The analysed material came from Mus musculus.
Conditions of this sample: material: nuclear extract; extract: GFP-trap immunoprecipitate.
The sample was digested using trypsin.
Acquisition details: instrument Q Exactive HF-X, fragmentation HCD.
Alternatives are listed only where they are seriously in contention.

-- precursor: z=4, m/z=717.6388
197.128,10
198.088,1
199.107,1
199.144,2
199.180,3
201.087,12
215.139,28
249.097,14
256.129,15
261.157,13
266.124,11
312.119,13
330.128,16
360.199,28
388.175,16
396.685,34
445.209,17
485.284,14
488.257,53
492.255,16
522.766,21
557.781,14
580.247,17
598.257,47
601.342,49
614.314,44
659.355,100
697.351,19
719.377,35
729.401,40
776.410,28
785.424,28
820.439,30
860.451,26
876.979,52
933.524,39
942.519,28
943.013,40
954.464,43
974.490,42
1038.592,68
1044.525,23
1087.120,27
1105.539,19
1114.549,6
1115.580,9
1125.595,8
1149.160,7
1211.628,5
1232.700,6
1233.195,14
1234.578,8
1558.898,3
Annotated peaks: y3 +GQR at 360.199, y4 +Q at 488.257, y5 +I at 601.342, y6 +Q at 729.401, y9 +PSM at 1044.525, y9(2+) at 522.766, y15(2+) at 820.439, y16(2+) +L at 876.979, y17(2+) +L at 933.524, y19(2+) +PL at 1038.592, y20(2+) +P at 1087.120, b2 +QH at 266.124, b6 at 598.257, b8(2+) +PP at 396.685, b9(2+) +P at 445.209, b11 +LL at 1115.580, y14-NH3(2+) at 776.410, b2-NH3 at 249.097, b6-H2O at 580.247, b8-NH3(2+) at 388.175, internal VP at 197.128, internal TGP at 256.129
Interpretation: QHSSTGPPPLLLAPR[Methyl]ASVPSMQIQGQR
Chance of being right: 0.80